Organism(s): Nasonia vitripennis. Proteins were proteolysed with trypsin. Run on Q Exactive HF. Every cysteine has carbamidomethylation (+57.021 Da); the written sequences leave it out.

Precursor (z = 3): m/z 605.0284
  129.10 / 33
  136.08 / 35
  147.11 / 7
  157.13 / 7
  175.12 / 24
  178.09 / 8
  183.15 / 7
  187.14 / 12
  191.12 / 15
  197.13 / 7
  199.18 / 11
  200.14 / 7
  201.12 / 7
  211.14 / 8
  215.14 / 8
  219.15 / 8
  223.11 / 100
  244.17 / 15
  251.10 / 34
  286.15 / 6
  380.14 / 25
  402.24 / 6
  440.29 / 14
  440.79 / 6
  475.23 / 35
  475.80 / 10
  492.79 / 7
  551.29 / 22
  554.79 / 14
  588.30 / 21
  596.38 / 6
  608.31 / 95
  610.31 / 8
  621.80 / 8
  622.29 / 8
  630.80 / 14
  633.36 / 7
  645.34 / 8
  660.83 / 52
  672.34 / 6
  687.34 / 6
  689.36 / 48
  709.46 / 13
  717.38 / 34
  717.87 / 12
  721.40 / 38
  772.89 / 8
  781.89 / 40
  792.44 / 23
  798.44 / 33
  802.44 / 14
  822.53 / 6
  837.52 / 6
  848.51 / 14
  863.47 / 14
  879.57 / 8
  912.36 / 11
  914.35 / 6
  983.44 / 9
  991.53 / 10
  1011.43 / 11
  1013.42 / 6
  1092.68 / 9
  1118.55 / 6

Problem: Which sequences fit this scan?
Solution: LAKPSVLIGAAAIGGAFTR [0.99]

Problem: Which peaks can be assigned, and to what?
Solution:
a2: 157.13
y1: 175.12
b4-NH3^2: 197.13
b9^2: 440.29
b10^2: 475.80
y5: 551.29
b6: 596.38
y6: 608.31
b7: 709.46
y7: 721.40
y8: 792.44
b8: 822.53
y9: 863.47
b9: 879.57
y11: 991.53
b12: 1092.68

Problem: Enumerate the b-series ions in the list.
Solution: b6, b7, b8, b9, b10 and b12.

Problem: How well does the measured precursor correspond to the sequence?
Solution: Theoretical m/z 605.0280; mass error +0.7 ppm.